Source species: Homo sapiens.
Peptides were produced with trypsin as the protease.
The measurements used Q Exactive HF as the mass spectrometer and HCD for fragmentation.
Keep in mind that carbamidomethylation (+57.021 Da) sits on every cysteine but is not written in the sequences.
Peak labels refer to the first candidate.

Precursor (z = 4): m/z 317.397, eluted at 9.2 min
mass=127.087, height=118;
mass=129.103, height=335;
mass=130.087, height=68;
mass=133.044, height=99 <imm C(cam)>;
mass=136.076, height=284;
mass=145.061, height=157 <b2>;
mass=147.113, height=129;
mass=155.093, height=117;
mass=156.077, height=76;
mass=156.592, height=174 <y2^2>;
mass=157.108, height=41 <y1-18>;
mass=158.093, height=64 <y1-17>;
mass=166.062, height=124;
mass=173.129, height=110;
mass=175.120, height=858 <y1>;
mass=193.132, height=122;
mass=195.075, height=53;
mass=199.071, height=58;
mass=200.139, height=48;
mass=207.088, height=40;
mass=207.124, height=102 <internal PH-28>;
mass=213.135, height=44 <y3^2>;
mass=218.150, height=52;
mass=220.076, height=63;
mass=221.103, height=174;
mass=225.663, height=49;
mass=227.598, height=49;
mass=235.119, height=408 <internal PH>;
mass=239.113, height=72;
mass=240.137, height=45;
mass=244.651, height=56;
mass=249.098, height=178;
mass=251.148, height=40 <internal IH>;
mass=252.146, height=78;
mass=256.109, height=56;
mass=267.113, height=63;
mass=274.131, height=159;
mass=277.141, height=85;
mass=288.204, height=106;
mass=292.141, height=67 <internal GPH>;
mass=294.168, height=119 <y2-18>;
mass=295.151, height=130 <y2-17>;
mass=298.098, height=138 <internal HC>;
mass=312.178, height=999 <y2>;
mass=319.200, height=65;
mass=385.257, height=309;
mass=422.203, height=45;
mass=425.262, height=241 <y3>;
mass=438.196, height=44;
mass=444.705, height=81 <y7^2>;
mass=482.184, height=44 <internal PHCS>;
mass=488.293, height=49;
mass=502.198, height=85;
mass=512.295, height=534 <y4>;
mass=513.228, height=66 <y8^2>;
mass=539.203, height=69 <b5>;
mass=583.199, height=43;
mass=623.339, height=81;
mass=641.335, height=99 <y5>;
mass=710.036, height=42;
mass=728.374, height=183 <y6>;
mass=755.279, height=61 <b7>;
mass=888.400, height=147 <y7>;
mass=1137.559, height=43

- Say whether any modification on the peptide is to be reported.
  The answer is no.

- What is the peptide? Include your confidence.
  1. SGPHCSESIHR (prob. 0.99)

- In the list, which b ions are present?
  b2, b5 and b7.

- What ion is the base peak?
  The peak at m/z 312.178 is y2: the last 2 residues (HR), charge 1+.

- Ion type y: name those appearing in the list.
  y1, y2, y3, y4, y5, y6, y7 and y8.